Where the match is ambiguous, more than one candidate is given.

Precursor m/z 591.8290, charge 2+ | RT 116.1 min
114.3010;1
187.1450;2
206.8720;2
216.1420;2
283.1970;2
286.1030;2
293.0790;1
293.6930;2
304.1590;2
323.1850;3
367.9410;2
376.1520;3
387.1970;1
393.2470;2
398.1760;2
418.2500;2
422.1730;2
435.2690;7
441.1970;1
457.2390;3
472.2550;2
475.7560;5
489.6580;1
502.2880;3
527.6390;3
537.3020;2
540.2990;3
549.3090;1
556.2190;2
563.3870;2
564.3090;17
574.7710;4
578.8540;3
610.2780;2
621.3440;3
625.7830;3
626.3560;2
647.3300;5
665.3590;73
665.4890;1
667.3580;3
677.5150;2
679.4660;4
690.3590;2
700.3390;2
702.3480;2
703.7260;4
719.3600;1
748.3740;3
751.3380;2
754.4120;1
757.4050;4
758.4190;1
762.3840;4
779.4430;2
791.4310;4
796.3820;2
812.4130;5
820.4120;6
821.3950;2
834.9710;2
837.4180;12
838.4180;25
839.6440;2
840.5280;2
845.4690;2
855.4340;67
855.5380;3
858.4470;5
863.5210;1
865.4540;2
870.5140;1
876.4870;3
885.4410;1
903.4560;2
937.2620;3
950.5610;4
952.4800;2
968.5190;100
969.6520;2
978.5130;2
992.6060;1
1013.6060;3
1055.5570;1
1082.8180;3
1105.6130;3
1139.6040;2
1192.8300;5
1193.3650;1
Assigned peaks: 435.2690 -> y3, 564.3090 -> y4, 665.3590 -> y5, 855.4340 -> y6, 968.5190 -> y7, 748.3740 -> b6, 418.2500 -> y3-NH3, 837.4180 -> y6-H2O, 838.4180 -> y6-NH3, 475.7560 -> y7-H2O^2, 187.1450 -> a2
ID: TLLW(+3.99)TELFR
Assignment confidence: 0.90
Formula: C56H87N13O15; Monoisotopic mass: 1181.6445 Da; Error: -0.9 ppm; Backbone bonds with an ion: 5 of 8; Protein match: NADH dehydrogenase [ubiquinone] iron-sulfur protein 8, mitochondrial (NDUFS8, O00217); Location: 58-66; Protein's organism: Homo sapiens; Observed mass: 1181.643 Da; Order not shown by the fragments: T1-L2, L7-R9

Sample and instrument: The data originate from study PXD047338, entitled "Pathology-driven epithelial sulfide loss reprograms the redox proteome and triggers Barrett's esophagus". Species of origin: Homo sapiens. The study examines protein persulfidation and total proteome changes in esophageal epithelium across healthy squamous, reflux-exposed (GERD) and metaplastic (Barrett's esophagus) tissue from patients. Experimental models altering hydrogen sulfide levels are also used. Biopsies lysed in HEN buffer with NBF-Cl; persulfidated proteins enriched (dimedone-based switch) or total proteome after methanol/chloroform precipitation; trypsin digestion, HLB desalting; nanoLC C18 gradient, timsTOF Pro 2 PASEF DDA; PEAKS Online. The sample: material: esophageal biopsy. Peptides were produced with trypsin as the protease. The instrument was timsTOF Pro 2.